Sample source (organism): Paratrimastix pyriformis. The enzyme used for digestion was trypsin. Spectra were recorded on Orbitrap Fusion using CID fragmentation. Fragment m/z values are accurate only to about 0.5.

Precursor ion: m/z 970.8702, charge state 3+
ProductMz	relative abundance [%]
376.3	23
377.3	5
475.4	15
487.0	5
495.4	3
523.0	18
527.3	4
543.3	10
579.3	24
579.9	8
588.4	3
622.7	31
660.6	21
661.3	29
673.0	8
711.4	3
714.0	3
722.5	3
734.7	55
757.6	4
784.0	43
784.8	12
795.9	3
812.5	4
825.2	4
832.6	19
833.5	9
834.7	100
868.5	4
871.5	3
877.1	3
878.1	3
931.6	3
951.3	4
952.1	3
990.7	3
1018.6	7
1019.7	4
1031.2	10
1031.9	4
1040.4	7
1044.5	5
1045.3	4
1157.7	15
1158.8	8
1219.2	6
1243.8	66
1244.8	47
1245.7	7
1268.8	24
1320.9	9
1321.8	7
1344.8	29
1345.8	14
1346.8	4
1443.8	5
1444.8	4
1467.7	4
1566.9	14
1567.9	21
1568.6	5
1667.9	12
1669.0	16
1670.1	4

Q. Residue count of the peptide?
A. Residues: 22.

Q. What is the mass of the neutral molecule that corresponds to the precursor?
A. First m/z − 1.00728, then × 3: 2909.589 Da.

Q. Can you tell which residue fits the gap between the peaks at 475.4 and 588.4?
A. The gap comes to 113.0. The residue that fits is leucine or isoleucine (L/I), residue mass 113.1.

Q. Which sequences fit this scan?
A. [TMT6plex]-EALPAFDAIYFVTPQSVDEIVK[TMT6plex] (0.99)

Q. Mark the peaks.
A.
376.3 y1
475.4 y2
588.4 y3
832.6 y5
931.6 y6
1243.8 y9
622.7 y9 2+
1344.8 y10
673.0 y10 2+
1443.8 y11
722.5 y11 2+
795.9 y12 2+
543.3 b3
711.4 b5
1044.5 b8
523.0 b8 2+
1157.7 b9
1320.9 b10
1467.7 b11
734.7 b11 2+
1566.9 b12
784.0 b12 2+
1667.9 b13
834.7 b13 2+
990.7 b16 2+
1031.2 b17-H2O 2+
377.3 y1 isotope
833.5 y5 isotope
1045.3 b8 isotope
1158.8 b9 isotope
1244.8 y9 isotope
1321.8 b10 isotope
1345.8 y10 isotope
1444.8 y11 isotope
1669.0 b13 isotope

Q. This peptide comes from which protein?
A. Uncharacterized protein (PAPYR_829, A0ABQ8UW42), residues 122 to 143.

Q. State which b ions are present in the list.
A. b3, b5, b8, b9, b10, b11, b12, b13 and b16.

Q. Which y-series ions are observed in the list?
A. y1, y2, y3, y5, y6, y9, y10, y11 and y12.